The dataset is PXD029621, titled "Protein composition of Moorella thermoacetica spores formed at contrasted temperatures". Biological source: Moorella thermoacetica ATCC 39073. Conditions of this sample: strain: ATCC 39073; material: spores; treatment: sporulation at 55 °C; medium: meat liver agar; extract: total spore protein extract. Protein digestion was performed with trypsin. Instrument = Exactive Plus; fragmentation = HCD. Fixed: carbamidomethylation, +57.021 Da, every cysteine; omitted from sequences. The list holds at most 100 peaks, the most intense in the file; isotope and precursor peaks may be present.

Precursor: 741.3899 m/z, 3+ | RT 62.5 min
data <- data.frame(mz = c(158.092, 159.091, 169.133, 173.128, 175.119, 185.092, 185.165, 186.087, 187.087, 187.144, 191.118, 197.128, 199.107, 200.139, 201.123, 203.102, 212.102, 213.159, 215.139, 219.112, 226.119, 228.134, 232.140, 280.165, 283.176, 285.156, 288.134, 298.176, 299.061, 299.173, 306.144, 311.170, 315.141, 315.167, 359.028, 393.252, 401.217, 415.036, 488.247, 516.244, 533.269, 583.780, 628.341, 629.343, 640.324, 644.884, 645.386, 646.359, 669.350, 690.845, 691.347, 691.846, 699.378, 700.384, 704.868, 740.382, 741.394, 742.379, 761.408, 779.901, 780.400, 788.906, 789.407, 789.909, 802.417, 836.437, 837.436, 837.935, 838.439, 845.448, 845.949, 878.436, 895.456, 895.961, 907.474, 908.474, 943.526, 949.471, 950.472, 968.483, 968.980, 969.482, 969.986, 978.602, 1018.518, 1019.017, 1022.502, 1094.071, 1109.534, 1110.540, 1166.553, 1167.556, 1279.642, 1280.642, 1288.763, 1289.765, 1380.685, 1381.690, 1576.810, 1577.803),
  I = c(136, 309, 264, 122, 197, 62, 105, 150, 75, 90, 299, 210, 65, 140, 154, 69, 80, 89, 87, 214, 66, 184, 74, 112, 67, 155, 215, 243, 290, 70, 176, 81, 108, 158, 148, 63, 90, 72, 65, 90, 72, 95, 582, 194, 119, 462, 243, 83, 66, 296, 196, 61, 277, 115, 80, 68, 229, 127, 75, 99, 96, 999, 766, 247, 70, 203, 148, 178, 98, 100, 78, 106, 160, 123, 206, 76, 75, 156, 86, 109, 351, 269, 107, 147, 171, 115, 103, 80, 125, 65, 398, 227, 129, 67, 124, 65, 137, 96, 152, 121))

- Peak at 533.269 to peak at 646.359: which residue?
  Gap of 113.090 observed, consistent with residue mass 113.084 for leucine or isoleucine (L/I).

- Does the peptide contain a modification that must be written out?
  No.

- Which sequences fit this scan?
  AFSLNIPVTIGSDAHAPGEVAR
Est. probability: 99%

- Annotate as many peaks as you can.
  788.906 y16++, 789.407 y16++ iso1, 628.341 y6, 1166.553 y12, 191.118 a2, 690.845 y14++, 699.378 y7, 169.133 internal PV-CO, 789.909 y16++ iso2, 298.176 internal PVT, 741.394 precursor+++, 1167.556 y12 iso1, 288.134 b3-H2O, 219.112 b2, 197.128 internal PV, 907.474 y9, 836.437 y8, 175.119 y1, 691.347 y14++ iso1, 629.343 y6 iso1, 228.134 internal LN, 837.935 b17-NH3++, 306.144 b3, 315.167 internal SLN, 201.123 internal SL, 1576.810 y16, 837.436 y8 iso1, 200.139 internal LN-CO, 1380.685 y14, 158.092 y1-NH3, 1279.642 y13, 1109.534 y11, 173.128 internal SL-CO, 1577.803 y16 iso1, 640.324 y13++, 700.384 y7 iso1, 280.165 internal PVT-H2O, 1022.502 y10, 845.448 y17++, 779.901 y16-H2O++, 838.439 b17-NH3++ iso1, 780.400 y16-H2O++ iso1, 1381.690 y14 iso1, 583.780 y12++, 187.144 internal TI-CO, 401.217 b4-H2O, 516.244 b5-NH3, 215.139 internal TI, 646.359 b6, 845.949 y17++ iso1, 908.474 y9 iso1, 943.526 b9, 533.269 b5, 1280.642 y13 iso1, 226.119 internal APG, 1110.540 y11 iso1, 691.846 y14++ iso2

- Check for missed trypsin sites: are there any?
  The peptide contains none.

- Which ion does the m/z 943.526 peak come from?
  Peak m/z 943.526 -> b9: the first 9 residues (AFSLNIPVT), charge 1+.

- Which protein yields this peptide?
  Histidinol-phosphatase (Moth_0817, Q2RKA5), residues 199 to 220 (other genes whose proteins hold it: 1).

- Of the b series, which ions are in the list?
  b2, b3, b5, b6 and b9.